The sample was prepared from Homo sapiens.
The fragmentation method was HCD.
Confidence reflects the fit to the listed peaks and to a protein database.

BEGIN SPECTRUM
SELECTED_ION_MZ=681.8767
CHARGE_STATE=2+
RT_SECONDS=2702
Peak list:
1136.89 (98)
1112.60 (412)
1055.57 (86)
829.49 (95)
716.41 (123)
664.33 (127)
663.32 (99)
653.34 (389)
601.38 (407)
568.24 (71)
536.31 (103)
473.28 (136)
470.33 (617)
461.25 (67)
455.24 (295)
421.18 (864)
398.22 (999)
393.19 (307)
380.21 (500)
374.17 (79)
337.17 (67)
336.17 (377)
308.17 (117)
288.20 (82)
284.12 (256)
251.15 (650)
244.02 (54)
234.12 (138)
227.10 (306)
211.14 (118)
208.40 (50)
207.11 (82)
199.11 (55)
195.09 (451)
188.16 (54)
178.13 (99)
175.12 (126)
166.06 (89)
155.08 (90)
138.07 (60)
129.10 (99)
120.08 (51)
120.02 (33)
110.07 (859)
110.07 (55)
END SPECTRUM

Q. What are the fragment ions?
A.
- 110.07: H immonium
- 175.12: y1
- 251.15: b2
- 284.12: int GPE
- 288.20: y2
- 308.17: b3
- 421.18: int HGPE
- 473.28: y4
- 601.38: y5
- 716.41: y6
- 829.49: y7
- 1112.60: y10

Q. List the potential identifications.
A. LHGPELDKGQLR
Confidence: 0.99

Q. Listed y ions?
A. y1, y2, y4, y5, y6, y7 and y10.

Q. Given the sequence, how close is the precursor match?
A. The m/z should be 681.8781 in theory, so the error is -2.0 ppm.

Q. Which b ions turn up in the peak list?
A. b2 and b3.